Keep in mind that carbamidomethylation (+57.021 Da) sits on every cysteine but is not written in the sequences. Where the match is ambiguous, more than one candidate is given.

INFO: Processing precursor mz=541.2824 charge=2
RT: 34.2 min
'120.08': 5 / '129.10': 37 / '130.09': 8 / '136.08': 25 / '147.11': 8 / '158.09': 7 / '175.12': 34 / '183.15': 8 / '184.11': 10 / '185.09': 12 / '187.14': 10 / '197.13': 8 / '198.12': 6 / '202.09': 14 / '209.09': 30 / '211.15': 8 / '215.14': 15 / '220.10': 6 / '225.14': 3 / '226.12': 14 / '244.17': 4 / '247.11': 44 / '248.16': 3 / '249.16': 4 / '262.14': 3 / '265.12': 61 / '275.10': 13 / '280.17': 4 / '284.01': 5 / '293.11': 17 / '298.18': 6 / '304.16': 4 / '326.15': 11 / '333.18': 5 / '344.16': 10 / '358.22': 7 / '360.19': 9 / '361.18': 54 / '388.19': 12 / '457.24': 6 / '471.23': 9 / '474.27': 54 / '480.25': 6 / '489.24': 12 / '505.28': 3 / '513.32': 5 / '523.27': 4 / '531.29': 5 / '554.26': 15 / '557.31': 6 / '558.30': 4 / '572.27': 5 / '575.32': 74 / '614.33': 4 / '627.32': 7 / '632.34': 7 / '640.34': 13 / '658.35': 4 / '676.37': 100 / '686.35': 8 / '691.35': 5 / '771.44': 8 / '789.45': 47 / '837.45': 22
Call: EYLTTLGQ[Deamidated]R [almost certain, 99%]
Modifications: deamidation on Q8
Elemental formula: C47H76N12O17
Monoisotopic mass: 1080.5451 Da
Precursor error: +4.7 ppm
Explained intensity: 60%
Bond coverage: 7 of 8
Protein: ATP-dependent RNA helicase DHX30 (DHX30, Q7L2E3)
Location: 865-873
Species: Homo sapiens
Neutral mass: 1080.550 Da
Order not fixed by the main ion series: E1-Y2
Identified fragments:
  676.37 y6
  575.32 y5
  265.12 a2
  474.27 y4
  361.18 y3
  789.45 y7
  175.12 y1
  136.08 Imm-Y
  293.11 b2
  215.14 internal-LT
  275.10 b2-H2O
  489.24 b4-H2O
  388.19 b3-H2O
  344.16 y3-NH3
  187.14 internal-LT-CO
  771.44 y7-H2O
  197.13 internal-LT-H2O
  158.09 y1-NH3
  557.31 y5-H2O
  457.24 y4-NH3
  658.35 y6-H2O
  304.16 y2
  558.30 y5-NH3

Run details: The specimen is from Homo sapiens. Proteolysis was carried out with trypsin. How were the ions fragmented? By HCD.